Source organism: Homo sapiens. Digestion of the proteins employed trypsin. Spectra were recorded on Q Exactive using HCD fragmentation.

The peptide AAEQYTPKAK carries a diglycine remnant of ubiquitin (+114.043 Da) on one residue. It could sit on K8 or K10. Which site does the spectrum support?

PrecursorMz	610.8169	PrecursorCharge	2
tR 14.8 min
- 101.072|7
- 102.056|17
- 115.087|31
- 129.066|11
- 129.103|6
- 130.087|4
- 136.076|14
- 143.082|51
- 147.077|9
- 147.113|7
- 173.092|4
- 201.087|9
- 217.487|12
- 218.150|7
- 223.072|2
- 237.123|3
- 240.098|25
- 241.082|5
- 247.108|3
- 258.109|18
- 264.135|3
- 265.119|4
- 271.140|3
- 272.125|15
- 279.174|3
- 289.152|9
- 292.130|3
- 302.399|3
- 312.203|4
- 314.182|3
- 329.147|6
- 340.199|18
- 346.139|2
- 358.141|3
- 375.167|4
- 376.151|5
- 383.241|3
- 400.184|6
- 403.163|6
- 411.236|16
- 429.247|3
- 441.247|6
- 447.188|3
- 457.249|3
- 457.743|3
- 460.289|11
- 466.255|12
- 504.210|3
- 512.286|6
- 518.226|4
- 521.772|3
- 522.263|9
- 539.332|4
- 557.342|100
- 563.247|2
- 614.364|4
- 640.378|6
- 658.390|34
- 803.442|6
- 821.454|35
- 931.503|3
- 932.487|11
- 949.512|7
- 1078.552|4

What is seen for y1 at 147.113 and y2 at 218.150 fits K8 and does not fit K10. The modification is assigned to K8: AAEQYTPK[GG]AK.

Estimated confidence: 0.99
Identified fragments: immonium Q = 101.072, immonium E = 102.056, a2 = 115.087, y1-18 = 129.103, y1-17 = 130.087, immonium Y = 136.076, b2 = 143.082, y1 = 147.113, int. AE-28 = 173.092, int. AE = 201.087, y2 = 218.150, int. YT-28 = 237.123, int. EQ-18 = 240.098, int. YT-18 = 247.108, int. EQ = 258.109, int. QY-28 = 264.135, int. YT = 265.119, b3 = 272.125, int. QY = 292.130, int. PK[GG]-28 = 312.203, int. K[GG]A = 314.182, int. AEQ = 329.147, int. PK[GG] = 340.199, b4 = 400.184, int. PK[GG]A = 411.236, int. TPK[GG] = 441.247, y3 = 460.289, y7-18^2 = 466.255, int. TPK[GG]A = 512.286, y4-18 = 539.332, y4 = 557.342, b5 = 563.247, y5-18 = 640.378, y5 = 658.390, y6-18 = 803.442, y6 = 821.454, y7-18 = 931.503, y7-17 = 932.487, y7 = 949.512, y8 = 1078.552